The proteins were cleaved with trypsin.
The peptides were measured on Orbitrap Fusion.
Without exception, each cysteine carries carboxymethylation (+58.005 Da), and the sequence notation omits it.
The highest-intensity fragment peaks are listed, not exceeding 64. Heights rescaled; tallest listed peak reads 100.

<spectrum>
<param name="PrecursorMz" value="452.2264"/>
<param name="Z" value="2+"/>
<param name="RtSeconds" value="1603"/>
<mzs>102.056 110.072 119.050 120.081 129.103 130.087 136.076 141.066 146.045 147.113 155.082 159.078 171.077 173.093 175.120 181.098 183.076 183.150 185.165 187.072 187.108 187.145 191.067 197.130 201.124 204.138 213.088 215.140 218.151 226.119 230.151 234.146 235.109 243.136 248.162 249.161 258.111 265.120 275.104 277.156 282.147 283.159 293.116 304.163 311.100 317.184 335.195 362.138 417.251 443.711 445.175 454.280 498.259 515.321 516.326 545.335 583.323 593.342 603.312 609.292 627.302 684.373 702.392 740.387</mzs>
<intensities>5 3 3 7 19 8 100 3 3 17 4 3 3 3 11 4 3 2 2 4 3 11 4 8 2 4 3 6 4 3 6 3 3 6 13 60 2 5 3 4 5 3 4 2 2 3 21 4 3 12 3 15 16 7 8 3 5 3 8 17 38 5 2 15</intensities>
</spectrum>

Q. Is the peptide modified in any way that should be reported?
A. No.

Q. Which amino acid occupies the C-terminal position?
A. Lysine, i.e. K.

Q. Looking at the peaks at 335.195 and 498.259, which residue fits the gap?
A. A difference of 163.064 is observed; it matches tyrosine (Y), residue mass 163.063.

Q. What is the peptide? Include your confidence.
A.
* YIEYSTK, 0.99

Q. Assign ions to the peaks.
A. {"136.076": "imm Y", "249.161": "a2", "627.302": "y5", "335.195": "y3", "129.103": "y1-18", "609.292": "y5-18", "147.113": "y1", "498.259": "y4", "740.387": "y6", "248.162": "y2", "130.087": "y1-17", "243.136": "internal-IE", "215.140": "internal-IE-28", "230.151": "y2-18", "102.056": "imm E", "265.120": "internal-EY-28", "277.156": "b2", "293.116": "internal-EY", "275.104": "internal-EY-18", "317.184": "y3-18"}

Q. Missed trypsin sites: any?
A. None were missed.